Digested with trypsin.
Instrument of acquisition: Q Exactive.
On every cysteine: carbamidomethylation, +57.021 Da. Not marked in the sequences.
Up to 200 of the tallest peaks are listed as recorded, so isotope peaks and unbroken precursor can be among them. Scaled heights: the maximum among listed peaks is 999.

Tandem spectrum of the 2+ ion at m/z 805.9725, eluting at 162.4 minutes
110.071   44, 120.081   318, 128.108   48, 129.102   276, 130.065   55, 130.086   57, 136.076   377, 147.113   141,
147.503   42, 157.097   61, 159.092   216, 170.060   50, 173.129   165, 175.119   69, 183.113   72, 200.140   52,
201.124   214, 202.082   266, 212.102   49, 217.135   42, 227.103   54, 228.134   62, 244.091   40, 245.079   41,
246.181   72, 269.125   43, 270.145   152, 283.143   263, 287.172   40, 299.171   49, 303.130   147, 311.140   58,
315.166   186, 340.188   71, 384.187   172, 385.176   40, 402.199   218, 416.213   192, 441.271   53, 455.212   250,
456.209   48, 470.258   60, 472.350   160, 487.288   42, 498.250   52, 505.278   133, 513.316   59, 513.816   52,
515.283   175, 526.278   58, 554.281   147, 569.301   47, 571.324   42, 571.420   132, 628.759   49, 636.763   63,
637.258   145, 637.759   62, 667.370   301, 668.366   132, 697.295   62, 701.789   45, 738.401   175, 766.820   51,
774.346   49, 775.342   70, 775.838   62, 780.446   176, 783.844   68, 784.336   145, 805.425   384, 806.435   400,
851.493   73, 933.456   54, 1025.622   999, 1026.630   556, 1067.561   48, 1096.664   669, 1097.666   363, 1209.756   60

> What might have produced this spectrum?
VTSNIAPELDVLIVK
Probability correct: 99%

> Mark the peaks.
y1-H2O at 129.102; y1-NH3 at 130.086; y1 at 147.113; a2 at 173.129; b2-H2O at 183.113; b2 at 201.124; y2 at 246.181; b3-H2O at 270.145; internal-NIA at 299.171; internal-TSN at 303.130; internal-SNI at 315.166; internal-PEL at 340.188; b4-H2O at 384.187; b4-NH3 at 385.176; b4 at 402.199; internal-TSNI at 416.213; internal-LDVL at 441.271; internal-PELD at 455.212; y4 at 472.350; a5 at 487.288; y9^2 at 513.316; y9^2 isotope at 513.816; b5 at 515.283; internal-PELDV at 554.281; y5 at 571.420; internal-PELDVL at 667.370; y9 at 1025.622; y9 isotope at 1026.630; y10 at 1096.664; y10 isotope at 1097.666; y11 at 1209.756

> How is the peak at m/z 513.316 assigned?
The ion y9^2 gives the peak at m/z 513.316; it corresponds to the last 9 residues (PELDVLIVK), charge 2+.

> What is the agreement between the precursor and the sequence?
Theoretical m/z = 805.9718, thus error = +0.9 ppm.

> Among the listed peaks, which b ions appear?
b2, b4 and b5.